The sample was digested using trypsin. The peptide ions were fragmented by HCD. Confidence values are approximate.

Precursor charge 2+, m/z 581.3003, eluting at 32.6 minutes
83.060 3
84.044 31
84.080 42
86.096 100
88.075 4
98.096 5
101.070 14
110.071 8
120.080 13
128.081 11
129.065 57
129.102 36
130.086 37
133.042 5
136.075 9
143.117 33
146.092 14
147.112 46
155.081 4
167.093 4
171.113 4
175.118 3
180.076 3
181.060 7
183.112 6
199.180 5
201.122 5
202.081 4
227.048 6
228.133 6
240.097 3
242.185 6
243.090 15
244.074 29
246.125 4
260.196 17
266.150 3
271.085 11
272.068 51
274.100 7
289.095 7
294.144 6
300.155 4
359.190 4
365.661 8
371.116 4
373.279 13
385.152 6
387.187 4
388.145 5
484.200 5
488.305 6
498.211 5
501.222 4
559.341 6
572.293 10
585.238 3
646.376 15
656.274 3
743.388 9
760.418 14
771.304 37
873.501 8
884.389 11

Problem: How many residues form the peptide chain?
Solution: A total of 10 residues.

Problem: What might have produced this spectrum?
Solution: QC[Carbamidomethyl]LNSADLLK 99%

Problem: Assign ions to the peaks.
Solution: 84.044 imm Q-NH3 | 84.080 imm K-NH3 | 86.096 imm L/I | 101.070 a1 | 129.102 y1-H2O | 130.086 y1-NH3 | 133.042 imm C(cam) | 147.112 y1 | 202.081 NS internal | 228.133 LN internal | 242.185 y2-H2O | 260.196 y2 | 271.085 b2-H2O | 272.068 b2-NH3 | 274.100 SAD internal | 289.095 b2 | 300.155 ADL internal | 373.279 y3 | 385.152 b3-NH3 | 387.187 SADL internal | 388.145 NSAD internal | 488.305 y4 | 498.211 b4-H2O | 559.341 y5 | 572.293 prec-H2O^2 | 585.238 b5-H2O | 646.376 y6 | 656.274 b6-H2O | 743.388 y7-NH3 | 760.418 y7 | 771.304 b7-H2O | 873.501 y8 | 884.389 b8-H2O